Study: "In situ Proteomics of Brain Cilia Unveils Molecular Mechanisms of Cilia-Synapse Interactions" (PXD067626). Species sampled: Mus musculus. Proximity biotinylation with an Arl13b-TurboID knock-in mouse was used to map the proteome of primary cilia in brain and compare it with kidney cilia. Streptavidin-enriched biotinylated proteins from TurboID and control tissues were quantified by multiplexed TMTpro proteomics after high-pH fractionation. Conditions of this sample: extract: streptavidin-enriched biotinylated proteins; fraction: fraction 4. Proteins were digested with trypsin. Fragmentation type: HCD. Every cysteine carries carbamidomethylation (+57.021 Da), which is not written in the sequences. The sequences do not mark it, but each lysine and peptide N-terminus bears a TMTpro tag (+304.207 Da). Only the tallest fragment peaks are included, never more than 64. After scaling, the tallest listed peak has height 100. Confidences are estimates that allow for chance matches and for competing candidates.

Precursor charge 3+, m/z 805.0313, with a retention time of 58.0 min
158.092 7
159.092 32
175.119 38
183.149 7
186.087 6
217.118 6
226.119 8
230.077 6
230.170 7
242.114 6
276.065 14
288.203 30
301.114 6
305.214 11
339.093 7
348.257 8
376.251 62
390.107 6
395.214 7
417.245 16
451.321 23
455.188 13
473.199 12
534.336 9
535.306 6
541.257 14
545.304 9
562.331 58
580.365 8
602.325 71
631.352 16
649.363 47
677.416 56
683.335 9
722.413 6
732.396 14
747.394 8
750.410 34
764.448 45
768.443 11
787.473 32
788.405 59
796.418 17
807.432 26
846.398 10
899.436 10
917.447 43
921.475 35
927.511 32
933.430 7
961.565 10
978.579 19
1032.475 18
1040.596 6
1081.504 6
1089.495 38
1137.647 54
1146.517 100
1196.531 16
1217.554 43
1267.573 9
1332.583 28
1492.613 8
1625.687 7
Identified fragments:
* 175.119 = y1
* 288.203 = y2
* 417.245 = y3
* 545.304 = y4
* 602.325 = y5
* 788.405 = y6
* 917.447 = y7
* 1032.475 = y8
* 1089.495 = y9
* 1146.517 = y10
* 1217.554 = y11
* 1332.583 = y12
* 1492.613 = y13
* 376.251 = b1
* 562.331 = b2
* 649.363 = b3
* 750.410 = b4
* 807.432 = b5
* 921.475 = b6
* 1081.504 = b7
* 1196.531 = b8
* 1267.573 = b9
* 1625.687 = b13
* 158.092 = y1-NH3
* 899.436 = y7-H2O
* 631.352 = b3-H2O
* 732.396 = b4-H2O
* 348.257 = a1
* 534.336 = a2
* 722.413 = a4
* 186.087 = internal GQ
* 230.077 = internal GGD
* 276.065 = internal CD
* 301.114 = internal DAGG
* 390.107 = internal NCD
* 159.092 = Imm-W
* 305.214 = whole tag
Putative peptide: AWSTGNCDAGGDEWGQEIR
ID confidence: 99%
Also possible: none close
Calculated monoisotopic mass: 2412.0725 Da; Explained intensity: 68%; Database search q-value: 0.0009; Protein match: Serine/threonine-protein phosphatase CPPED1 (Cpped1, Q8BFS6); Location: 48-66; Species: Mus musculus; Order taken from the database: none